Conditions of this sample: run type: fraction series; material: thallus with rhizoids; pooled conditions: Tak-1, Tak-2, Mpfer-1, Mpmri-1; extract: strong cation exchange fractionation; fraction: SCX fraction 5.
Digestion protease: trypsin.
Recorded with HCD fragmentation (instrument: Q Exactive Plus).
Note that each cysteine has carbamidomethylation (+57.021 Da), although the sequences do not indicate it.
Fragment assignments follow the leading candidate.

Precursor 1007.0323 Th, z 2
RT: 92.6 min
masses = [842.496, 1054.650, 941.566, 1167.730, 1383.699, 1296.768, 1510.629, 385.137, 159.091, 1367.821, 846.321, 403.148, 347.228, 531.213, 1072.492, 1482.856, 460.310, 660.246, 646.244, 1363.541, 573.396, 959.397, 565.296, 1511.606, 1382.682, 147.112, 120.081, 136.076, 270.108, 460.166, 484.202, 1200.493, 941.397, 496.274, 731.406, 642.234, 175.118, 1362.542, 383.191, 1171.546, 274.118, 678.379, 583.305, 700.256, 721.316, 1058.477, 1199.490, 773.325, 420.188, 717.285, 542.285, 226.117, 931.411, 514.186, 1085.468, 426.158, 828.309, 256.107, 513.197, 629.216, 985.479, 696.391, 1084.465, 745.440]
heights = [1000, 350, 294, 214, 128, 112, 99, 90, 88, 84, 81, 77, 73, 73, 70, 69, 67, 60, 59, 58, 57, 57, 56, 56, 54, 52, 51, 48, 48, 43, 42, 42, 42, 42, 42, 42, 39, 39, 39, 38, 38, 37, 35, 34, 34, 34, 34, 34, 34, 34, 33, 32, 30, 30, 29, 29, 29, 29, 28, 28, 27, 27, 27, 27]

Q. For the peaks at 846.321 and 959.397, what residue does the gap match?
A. They sit 113.076 apart, and that matches leucine or isoleucine (L/I) (residue mass 113.084).

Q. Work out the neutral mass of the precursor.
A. 2012.050 Da, obtained as 2 × (m/z − 1.00728).

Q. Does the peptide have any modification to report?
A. No modification to report.

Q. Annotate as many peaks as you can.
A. 147.112 is y1 | 347.228 is y3 | 460.310 is y4 | 573.396 is y5 | 745.440 is y7 | 842.496 is y8 | 941.566 is y9 | 1054.650 is y10 | 1167.730 is y11 | 1296.768 is y12 | 1367.821 is y13 | 1482.856 is y14 | 274.118 is b2 | 531.213 is b4 | 646.244 is b5 | 717.285 is b6 | 846.321 is b7 | 959.397 is b8 | 1072.492 is b9 | 1171.546 is b10 | 256.107 is b2-H2O | 514.186 is b4-NH3 | 629.216 is b5-NH3 | 700.256 is b6-NH3 | 828.309 is b7-H2O | 941.397 is b8-H2O | 931.411 is a8 | 270.108 is internal PGD | 383.191 is internal PGDI | 460.166 is internal SEQD | 496.274 is internal PGDII | 583.305 is internal PGDIIS | 159.091 is imm. W

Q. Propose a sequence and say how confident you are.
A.
1) WSEQDAEILVPGDIISIK	99%

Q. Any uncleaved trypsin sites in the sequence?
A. No site was missed.

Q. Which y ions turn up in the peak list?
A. y1, y3, y4, y5, y7, y8, y9, y10, y11, y12, y13 and y14.

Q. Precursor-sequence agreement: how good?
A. We calculate m/z 1007.0306, so the error is +1.7 ppm.